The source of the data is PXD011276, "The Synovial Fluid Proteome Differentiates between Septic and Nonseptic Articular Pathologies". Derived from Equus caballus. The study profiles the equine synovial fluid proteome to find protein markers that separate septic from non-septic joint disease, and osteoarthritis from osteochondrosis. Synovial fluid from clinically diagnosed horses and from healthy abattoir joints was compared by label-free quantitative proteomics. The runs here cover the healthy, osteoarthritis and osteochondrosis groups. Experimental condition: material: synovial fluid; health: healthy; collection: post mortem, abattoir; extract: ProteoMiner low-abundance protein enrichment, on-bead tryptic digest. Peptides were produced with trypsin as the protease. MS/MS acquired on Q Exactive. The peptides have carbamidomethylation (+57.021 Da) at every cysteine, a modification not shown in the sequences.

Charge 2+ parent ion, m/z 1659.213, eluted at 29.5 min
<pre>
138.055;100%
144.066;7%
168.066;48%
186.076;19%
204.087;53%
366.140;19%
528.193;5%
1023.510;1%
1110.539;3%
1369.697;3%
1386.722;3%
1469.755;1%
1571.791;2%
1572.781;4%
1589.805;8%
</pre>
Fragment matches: no ion series assigned
Leading candidate: no peptide assigned
Observed mass: 3316.411 Da